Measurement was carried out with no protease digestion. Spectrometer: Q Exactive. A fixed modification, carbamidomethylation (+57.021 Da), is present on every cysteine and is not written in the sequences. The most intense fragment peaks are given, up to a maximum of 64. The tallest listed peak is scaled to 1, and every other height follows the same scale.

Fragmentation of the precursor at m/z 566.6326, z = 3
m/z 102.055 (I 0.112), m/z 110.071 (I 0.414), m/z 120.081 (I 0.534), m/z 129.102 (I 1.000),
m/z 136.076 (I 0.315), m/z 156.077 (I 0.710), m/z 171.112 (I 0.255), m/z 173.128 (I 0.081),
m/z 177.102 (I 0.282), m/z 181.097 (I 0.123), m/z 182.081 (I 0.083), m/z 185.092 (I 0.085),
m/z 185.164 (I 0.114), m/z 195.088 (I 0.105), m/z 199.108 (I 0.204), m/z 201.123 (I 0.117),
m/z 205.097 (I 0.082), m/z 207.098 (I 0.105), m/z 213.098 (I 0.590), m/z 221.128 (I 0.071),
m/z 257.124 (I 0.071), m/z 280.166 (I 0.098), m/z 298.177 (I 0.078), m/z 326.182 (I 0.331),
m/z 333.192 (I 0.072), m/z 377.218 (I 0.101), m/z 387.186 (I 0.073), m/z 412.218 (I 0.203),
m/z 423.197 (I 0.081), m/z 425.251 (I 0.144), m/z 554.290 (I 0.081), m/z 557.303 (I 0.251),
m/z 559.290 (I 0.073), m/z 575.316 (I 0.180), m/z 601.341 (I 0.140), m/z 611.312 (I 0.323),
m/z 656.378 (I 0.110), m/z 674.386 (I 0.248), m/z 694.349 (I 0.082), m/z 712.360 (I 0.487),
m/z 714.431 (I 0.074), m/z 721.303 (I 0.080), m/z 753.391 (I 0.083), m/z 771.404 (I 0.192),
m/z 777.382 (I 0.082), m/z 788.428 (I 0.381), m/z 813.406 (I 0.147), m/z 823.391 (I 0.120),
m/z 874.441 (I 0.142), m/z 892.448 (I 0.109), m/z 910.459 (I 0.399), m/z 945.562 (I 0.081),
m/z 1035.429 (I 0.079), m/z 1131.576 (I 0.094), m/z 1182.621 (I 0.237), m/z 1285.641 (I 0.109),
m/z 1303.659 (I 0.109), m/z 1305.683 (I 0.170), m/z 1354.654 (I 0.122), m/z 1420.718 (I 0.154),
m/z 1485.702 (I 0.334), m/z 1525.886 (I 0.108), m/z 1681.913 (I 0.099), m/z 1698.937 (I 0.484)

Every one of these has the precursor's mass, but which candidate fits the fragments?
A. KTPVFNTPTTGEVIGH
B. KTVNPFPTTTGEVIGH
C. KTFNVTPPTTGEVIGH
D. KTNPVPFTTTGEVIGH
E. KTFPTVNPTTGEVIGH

Answer: E (KTFPTVNPTTGEVIGH).

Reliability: secure, 99%
Annotation:
y1	156.077
y2	213.098
imm(F)	120.081
y7	712.360
imm(H)	110.071
y9	910.459
b7	788.428
y3	326.182
y6	611.312
internal IG	171.112
b5-H2O	557.303
b6	674.386
internal PT	199.108
internal PTVN	412.218
b7-NH3	771.404
b5	575.316
y8	813.406
y4	425.251
internal PT-H2O	181.097
internal TV	201.123
imm(E)	102.055
b6-H2O	656.378
y9-H2O	892.448
y13-H2O	1303.659
y2-H2O	195.088
b3	377.218
internal PTV-H2O	280.166
y7-H2O	694.349
internal TV-CO	173.128
y5	554.290
internal PTV	298.177
internal TGEV	387.186